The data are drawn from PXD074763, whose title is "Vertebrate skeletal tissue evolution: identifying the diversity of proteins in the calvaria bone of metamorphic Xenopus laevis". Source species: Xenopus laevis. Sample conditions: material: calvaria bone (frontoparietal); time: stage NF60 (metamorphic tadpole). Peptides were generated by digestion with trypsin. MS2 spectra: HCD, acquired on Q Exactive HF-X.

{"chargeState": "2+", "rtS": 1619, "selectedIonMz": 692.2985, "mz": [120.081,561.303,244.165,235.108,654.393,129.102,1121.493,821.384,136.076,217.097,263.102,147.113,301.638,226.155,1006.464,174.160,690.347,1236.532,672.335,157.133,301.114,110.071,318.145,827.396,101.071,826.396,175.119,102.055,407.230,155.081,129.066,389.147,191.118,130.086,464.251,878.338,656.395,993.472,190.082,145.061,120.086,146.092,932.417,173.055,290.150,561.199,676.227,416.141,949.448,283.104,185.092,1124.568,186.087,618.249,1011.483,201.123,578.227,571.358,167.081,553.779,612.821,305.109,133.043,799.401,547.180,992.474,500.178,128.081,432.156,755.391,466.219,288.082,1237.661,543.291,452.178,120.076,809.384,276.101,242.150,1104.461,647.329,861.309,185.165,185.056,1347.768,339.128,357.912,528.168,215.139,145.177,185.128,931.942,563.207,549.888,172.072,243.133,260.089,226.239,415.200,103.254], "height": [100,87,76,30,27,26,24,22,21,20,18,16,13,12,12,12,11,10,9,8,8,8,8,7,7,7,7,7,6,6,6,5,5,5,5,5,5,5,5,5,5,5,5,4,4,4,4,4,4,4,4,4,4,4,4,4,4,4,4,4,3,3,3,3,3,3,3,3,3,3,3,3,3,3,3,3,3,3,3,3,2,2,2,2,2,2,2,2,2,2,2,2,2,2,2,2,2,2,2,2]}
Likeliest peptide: FDN[Deamidated]GQMEPGYPK
Confidence in the match: very high
Lower-ranked matches: none close
Cleavages seen: 11 of 11 | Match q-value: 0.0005 | Protein: Matrix metalloproteinase-18-like (LOC108699276, A0A1L8FB35) | Precursor neutral mass: 1382.582 Da
Ion assignments: y(1) = 147.113 | y(2) = 244.165 | y(3) = 407.230 | y(4) = 464.251 | y(5) = 561.303 | y(6) = 690.347 | y(7) = 821.384 | y(8) = 949.448 | y(9) = 1006.464 | y(10) = 1121.493 | y(11) = 1236.532 | b(2) = 263.102 | b(5) = 563.207 | y(1)-H2O = 129.102 | y(1)-NH3 = 130.086 | y(2)-H2O = 226.155 | y(6)-H2O = 672.335 | y(8)-NH3 = 932.417 | y(8)-H2O 2+ = 466.219 | y(10)-NH3 = 1104.461 | a(2) = 235.108 | N[Deamidated]G-CO internal = 145.061 | PG internal = 155.081 | N[Deamidated]G internal = 173.055 | GQ internal = 186.087 | DN[Deamidated]G internal = 288.082 | N[Deamidated]GQ internal = 301.114 | PGY internal = 318.145 | QME internal = 389.147 | PGYP internal = 415.200 | DN[Deamidated]GQ internal = 416.141 | N[Deamidated]GQM internal = 432.156 | Q immonium = 101.071 | E immonium = 102.055 | F immonium = 120.081 | Y immonium = 136.076